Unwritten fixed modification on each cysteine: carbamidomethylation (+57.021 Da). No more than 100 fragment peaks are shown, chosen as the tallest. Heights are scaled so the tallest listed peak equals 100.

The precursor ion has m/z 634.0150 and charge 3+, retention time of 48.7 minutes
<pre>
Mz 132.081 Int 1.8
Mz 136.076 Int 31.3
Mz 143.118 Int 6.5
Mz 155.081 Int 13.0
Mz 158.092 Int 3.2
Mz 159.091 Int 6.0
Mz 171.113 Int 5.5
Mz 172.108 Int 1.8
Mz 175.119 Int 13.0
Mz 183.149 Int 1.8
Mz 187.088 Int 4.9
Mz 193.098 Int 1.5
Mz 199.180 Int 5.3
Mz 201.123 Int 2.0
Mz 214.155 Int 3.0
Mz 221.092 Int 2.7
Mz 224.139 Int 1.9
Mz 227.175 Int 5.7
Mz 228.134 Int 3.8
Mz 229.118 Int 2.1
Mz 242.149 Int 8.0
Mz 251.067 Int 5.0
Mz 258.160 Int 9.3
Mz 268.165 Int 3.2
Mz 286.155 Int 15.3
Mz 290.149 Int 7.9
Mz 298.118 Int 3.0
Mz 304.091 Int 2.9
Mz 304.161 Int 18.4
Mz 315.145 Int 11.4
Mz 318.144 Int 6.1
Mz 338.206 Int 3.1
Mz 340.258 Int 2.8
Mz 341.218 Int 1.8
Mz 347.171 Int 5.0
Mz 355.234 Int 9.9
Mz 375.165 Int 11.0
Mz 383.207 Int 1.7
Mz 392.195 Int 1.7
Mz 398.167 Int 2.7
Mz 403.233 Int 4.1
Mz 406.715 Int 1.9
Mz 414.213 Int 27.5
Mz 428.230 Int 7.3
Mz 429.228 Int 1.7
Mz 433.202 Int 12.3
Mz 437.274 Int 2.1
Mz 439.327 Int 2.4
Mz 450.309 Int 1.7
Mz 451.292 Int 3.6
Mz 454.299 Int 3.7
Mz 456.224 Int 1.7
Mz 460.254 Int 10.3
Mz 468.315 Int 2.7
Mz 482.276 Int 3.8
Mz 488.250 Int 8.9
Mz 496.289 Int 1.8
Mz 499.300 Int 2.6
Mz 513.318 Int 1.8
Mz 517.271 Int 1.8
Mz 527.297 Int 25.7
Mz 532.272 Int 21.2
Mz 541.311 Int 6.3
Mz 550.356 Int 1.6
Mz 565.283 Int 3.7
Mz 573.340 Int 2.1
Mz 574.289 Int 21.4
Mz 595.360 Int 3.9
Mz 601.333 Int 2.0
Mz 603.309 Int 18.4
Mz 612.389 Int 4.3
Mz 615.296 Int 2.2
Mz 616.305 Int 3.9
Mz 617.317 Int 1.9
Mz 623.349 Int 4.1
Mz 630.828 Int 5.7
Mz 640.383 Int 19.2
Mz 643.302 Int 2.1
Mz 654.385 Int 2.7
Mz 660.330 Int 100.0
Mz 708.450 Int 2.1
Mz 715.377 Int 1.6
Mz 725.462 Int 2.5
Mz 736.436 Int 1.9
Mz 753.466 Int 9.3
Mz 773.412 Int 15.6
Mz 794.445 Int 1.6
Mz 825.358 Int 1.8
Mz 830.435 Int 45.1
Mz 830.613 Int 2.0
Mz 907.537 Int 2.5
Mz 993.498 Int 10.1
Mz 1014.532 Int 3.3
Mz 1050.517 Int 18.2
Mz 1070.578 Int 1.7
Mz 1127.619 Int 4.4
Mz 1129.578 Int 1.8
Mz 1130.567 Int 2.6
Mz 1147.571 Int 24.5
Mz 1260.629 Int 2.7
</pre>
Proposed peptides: {"VWQLILPGYGLGAVEER": 0.99}
Modifications: none | Calculated monoisotopic mass: 1899.0254 Da | Error: -1.2 ppm | Matched intensity: 83% | Backbone bonds with an ion: 15 of 16 | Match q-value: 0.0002 | Neutral mass: 1899.023 Da
Assignments: 136.076 [immonium Y]; 143.118 [internal GL-CO]; 155.081 [internal PG]; 158.092 [y1-NH3]; 159.091 [immonium W]; 171.113 [internal GL]; 175.119 [y1]; 193.098 [internal GY-CO]; 199.180 [internal LI-CO]; 201.123 [internal VE-CO]; 214.155 [internal QL-CO]; 221.092 [internal GY]; 227.175 [internal LI]; 228.134 [internal GLG]; 229.118 [internal VE]; 242.149 [internal QL]; 258.160 [a2]; 268.165 [internal LPG]; 286.155 [b2]; 304.161 [y2]; 315.145 [internal WQ]; 318.144 [internal PGY]; 340.258 [internal LIL]; 341.218 [internal LGAV]; 355.234 [internal QLI]; 375.165 [internal PGYG]; 406.715 [y8-H2O^2]; 414.213 [b3]; 428.230 [internal WQL]; 433.202 [y3]; 468.315 [internal QLIL]; 488.250 [y9-H2O^2]; 499.300 [a4]; 527.297 [b4]; 532.272 [y4]; 541.311 [internal WQLI]; 565.283 [y11-H2O^2]; 574.289 [y11^2]; 603.309 [y5]; 612.389 [a5]; 623.349 [b5-NH3]; 630.828 [y12^2]; 640.383 [b5]; 643.302 [y6-NH3]; 660.330 [y6]; 736.436 [b6-NH3]; 753.466 [b6]; 773.412 [y7]; 830.435 [y8]; 907.537 [b8]; 993.498 [y9]; 1050.517 [y10]; 1127.619 [b10]; 1147.571 [y11]

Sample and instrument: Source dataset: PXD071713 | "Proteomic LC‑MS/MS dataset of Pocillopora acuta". The sample under study is from Pocillopora acuta. Sample details: material: whole larvae (pool of 10); time: stage 4 settler. Proteolysis: trypsin. Instrument and fragmentation method: Q Exactive HF, HCD.